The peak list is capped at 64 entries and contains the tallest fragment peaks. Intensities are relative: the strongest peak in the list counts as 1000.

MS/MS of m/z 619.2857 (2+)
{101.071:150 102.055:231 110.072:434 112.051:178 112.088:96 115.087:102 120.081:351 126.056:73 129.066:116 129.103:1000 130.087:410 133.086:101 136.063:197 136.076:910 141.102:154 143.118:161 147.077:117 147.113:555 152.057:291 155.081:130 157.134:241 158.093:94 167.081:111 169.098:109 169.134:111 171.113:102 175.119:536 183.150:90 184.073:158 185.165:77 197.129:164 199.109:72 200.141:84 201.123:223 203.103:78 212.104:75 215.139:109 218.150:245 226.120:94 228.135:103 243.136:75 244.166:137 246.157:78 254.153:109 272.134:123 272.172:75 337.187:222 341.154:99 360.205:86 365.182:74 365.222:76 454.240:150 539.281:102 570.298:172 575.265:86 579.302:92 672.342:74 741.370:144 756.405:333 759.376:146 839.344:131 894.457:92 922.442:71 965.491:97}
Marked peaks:
147.113	y1+
218.150	y2+
539.281	y5+
272.134	b2+
129.103	y1-H2O+
130.087	y1-NH3+
200.141	y2-H2O+
201.123	y2-NH3+
341.154	b3-H3PO4+
454.240	b4-H3PO4+
672.342	b6-H3PO4+
759.376	b7-H3PO4+
839.344	b7-H2O+
922.442	b8-H3PO4+
570.298	prec-H3PO4++
112.088	imm(R-NH3)
120.081	imm(F)
136.076	imm(Y)
Leading candidate: RDS(ph)IFASYAK
P(correct): 0.99
Other candidates: none
Share of listed intensity explained: 43% | Measured neutral mass: 1236.557 Da

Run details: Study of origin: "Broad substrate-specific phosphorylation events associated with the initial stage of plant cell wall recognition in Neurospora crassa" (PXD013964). The sample analysed here came from Neurospora crassa. Recorded for this sample: strain: FGSC 2489; genotype: wild type; medium: Vogel's salts, pre-grown on 2% sucrose; treatment: glucomannodextrins; dose: 2 mM; time: 2 minute; extract: IMAC phosphopeptide enrichment. The digestion used trypsin. Instrument = Q Exactive.